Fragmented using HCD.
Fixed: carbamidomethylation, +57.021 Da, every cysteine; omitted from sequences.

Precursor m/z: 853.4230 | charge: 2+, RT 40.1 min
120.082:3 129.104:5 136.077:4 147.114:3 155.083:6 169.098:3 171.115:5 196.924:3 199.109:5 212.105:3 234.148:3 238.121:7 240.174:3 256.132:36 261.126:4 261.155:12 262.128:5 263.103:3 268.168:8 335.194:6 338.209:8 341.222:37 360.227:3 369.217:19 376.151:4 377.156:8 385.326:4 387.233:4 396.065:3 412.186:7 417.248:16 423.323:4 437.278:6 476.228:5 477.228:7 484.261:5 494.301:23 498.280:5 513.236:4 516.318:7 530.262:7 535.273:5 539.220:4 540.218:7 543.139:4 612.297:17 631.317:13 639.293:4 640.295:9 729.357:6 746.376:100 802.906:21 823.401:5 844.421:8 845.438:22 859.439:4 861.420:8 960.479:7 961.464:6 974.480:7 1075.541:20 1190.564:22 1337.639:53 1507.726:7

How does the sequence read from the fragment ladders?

Charge 2+ and m/z 853.4230 put the neutral mass of the precursor at 1704.831 Da.

y ladder from the C-terminus, baseline water + proton = 19.018:
y1 147.114: +128.096 = K
y2 234.148: +87.034 = S
y3 335.194: +101.046 = T
y5 535.273: +200.079 = a gap that fits A + E (order open)
y7 746.376: +211.103 = a gap that fits N + P (order open)
y8 845.438: +99.062 = V
y9 974.480: +129.042 = E
y10 1075.541: +101.061 = T
y11 1190.564: +115.023 = D
y12 1337.639: +147.075 = F
y14 1507.726: +170.087 = a gap that fits A + V, or G + L/I (order open)
From the last y ion to the whole peptide (MH+): 198.11 = a gap that fits P + T (order open)

b fragments, read from the N-terminus, starting with one proton (1.007):
b2 199.109: +198.102 = a gap that fits P + T (order open)
b3 256.132: +57.023 = G
b4 369.217: +113.085 = L/I
b6 631.317: +262.100 = a gap that fits D + F, or M + M (order open)
b8 861.420: +230.103 = a gap that fits E + T, or M + V (order open)
b9 960.479: +99.059 = V

Reading, N- to C-terminus: [198.102 Da]GLFDTEV[211.103 Da][200.079 Da]TSK (unresolved stretches are given as masses). I and L are not distinguished.

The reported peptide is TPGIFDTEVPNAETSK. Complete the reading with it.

198.102: TP, 198.100 by calculation
211.103: PN, 211.096 by calculation
200.079: AE, 200.080 by calculation
Peptide mass: 1704.821 Da (calculated).

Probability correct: 0.99
Ion assignments: y7 746.376, y12 1337.639, a4 341.222, b3 256.132, y8 845.438, y11 1190.564, y15(2+) 802.906, y10 1075.541, b4 369.217, b6 631.317, int PGI 268.168, prec-H2O(2+) 844.421, b8 861.420, y9 974.480, int PGIFD 530.262, b3-H2O 238.121, b9 960.479, int PNAE 412.186, y14 1507.726, y3 335.194, int PG 155.083, y7-NH3 729.357, a2 171.115, b2 199.109, y1-H2O 129.104, b5-H2O 498.280, y5 535.273, int PNAET 513.236, int PN 212.105, y2 234.148, int FD 263.103, immonium F 120.082, y1 147.114